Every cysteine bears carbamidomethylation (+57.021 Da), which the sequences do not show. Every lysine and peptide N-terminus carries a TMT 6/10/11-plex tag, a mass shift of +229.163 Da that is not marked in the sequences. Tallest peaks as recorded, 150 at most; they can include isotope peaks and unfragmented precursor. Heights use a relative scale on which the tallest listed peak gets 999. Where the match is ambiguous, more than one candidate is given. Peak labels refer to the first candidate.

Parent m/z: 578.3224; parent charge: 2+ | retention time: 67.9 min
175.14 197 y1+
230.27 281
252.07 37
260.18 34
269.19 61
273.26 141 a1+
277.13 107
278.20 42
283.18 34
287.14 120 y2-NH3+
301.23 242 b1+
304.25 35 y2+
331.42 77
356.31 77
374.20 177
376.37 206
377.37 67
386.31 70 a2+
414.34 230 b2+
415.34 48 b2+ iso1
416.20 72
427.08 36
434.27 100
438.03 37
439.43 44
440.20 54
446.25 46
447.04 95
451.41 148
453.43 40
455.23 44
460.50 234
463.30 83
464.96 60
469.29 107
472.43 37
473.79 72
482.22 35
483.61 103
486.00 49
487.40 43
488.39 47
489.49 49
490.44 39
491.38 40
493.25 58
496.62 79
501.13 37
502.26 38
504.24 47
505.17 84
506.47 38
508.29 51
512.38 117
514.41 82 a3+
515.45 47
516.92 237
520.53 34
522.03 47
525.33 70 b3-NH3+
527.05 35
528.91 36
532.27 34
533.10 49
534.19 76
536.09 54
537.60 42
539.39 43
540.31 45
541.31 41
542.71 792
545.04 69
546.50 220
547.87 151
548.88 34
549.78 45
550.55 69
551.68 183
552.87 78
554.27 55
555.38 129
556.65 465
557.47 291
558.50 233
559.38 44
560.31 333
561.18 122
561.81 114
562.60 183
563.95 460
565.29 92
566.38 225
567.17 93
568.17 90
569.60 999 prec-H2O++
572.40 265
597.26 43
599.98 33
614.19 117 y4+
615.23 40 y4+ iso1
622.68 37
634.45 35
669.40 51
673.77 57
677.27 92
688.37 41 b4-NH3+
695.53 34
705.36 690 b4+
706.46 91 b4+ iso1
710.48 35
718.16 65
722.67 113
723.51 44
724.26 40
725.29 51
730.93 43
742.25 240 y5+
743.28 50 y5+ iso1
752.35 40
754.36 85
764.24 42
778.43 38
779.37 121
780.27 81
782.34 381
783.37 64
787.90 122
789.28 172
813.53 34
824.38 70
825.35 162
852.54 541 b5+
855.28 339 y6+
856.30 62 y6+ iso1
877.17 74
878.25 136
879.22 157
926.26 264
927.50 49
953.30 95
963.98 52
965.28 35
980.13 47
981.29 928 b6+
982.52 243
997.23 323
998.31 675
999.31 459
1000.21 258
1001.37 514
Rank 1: AIQYFER
Estimated probability: 99%
Cleavages seen: 6 of 6
Source protein: Intraflagellar transport protein 88 homolog (IFT88, Q13099)
Location: 639-645
Protein's organism: Homo sapiens
Precursor neutral mass: 1154.630 Da
Stretches of unproven order: none

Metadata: The sample was taken from Homo sapiens. Sample details: run type: fraction series; material: hiPSC-derived pancreatic endocrine cells and adult pancreatic islets (mixed in TMT pool); extract: basic pH reversed-phase peptide fraction. Protease for the digest: trypsin. Fragmentation was carried out by CID, with Orbitrap Fusion as the instrument. Fragment m/z values are accurate only to about 0.5.